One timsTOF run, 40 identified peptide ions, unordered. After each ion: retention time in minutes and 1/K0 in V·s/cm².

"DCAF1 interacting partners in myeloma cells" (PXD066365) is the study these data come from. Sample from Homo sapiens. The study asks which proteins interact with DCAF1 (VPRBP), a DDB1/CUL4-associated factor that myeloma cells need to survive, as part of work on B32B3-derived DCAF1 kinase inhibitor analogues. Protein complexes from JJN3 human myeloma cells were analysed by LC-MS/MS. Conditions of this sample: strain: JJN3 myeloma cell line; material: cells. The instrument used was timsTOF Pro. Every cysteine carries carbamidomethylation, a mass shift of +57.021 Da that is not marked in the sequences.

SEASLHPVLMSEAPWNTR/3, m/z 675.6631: 83.1 min, 1/K0 0.883
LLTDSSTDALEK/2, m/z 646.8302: 55.9 min, 1/K0 0.920
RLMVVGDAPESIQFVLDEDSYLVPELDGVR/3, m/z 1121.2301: 114.1 min, 1/K0 1.111
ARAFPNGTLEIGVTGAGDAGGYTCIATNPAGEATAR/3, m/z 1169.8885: 101.2 min, 1/K0 1.101
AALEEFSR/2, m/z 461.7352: 47.1 min, 1/K0 0.794
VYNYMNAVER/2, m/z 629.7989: 60.9 min, 1/K0 0.910
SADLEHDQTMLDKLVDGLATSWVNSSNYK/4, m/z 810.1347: 111.5 min, 1/K0 1.008
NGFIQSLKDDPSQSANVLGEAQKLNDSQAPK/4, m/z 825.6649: 86.5 min, 1/K0 1.049
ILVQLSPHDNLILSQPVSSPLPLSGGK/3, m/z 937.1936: 99.8 min, 1/K0 1.020
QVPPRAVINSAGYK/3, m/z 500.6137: 64.1 min, 1/K0 0.797
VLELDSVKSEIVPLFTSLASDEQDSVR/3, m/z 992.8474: 110.7 min, 1/K0 1.057
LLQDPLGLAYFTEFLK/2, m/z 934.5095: 116.2 min, 1/K0 1.131
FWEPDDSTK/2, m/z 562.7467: 55.7 min, 1/K0 0.861
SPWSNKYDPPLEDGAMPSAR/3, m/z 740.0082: 74.7 min, 1/K0 0.855
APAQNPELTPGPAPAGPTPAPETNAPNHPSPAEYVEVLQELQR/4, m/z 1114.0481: 99.1 min, 1/K0 1.079
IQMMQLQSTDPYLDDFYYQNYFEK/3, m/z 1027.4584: 108.9 min, 1/K0 1.117
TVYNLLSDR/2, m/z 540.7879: 66.3 min, 1/K0 0.874
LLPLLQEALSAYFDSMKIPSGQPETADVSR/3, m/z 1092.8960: 118.7 min, 1/K0 1.115
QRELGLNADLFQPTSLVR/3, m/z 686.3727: 93.2 min, 1/K0 0.867
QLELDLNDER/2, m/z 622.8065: 65.6 min, 1/K0 0.940
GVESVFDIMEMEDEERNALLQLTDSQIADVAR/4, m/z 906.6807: 116.5 min, 1/K0 1.077
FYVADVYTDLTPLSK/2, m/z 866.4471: 99.2 min, 1/K0 1.097
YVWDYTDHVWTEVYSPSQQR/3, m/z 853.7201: 96.7 min, 1/K0 0.926
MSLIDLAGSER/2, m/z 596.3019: 82.1 min, 1/K0 0.883
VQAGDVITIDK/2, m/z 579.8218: 57.9 min, 1/K0 0.850
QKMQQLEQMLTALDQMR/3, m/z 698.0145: 102.0 min, 1/K0 0.876
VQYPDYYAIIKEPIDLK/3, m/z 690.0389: 96.3 min, 1/K0 0.943
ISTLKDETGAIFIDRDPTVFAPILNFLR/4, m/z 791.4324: 113.3 min, 1/K0 1.047
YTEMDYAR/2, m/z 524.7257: 42.2 min, 1/K0 0.853
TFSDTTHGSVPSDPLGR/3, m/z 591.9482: 59.4 min, 1/K0 0.810
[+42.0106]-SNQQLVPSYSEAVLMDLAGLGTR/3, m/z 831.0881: 113.6 min, 1/K0 1.033
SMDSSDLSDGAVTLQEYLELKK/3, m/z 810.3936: 97.7 min, 1/K0 0.983
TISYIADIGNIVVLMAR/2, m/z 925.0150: 115.1 min, 1/K0 1.143
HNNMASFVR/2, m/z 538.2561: 37.1 min, 1/K0 0.860
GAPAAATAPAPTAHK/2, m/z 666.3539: 17.1 min, 1/K0 0.981
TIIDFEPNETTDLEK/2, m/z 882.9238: 84.9 min, 1/K0 1.054
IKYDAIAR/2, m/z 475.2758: 37.8 min, 1/K0 0.815
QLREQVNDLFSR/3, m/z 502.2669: 64.5 min, 1/K0 0.747
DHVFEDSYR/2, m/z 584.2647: 41.8 min, 1/K0 0.882
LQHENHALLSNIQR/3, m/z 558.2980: 41.7 min, 1/K0 0.788